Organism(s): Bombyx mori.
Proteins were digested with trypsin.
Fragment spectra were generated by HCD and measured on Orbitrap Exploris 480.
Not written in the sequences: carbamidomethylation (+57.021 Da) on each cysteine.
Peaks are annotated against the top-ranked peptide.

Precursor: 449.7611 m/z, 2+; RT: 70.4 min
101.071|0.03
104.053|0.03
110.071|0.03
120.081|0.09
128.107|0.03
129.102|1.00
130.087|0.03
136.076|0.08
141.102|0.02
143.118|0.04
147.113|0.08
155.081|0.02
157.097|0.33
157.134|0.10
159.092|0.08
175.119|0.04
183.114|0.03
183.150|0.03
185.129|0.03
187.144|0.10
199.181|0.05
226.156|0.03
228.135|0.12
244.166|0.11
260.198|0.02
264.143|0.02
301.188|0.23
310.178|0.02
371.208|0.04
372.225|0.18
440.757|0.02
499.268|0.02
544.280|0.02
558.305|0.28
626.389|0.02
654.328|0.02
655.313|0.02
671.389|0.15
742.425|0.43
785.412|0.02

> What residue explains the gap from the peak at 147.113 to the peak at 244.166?
They sit 97.053 apart, and that matches proline (P) (residue mass 97.053).

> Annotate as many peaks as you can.
a2 = 129.102, y1-NH3 = 130.087, y1 = 147.113, int. GP = 155.081, b2 = 157.097, int. AL-CO = 157.134, Imm-W = 159.092, int. AL = 185.129, y2-H2O = 226.156, b3 = 228.135, y2 = 244.166, y3 = 301.188, int. ALW = 371.208, y4 = 372.225, prec-H2O²⁺ = 440.757, y5 = 558.305, y6 = 671.389, y7 = 742.425

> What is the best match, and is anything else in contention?
* GVALWAGPK - 0.99

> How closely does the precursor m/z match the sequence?
With a calculated m/z of 449.7609, the error comes to +0.5 ppm.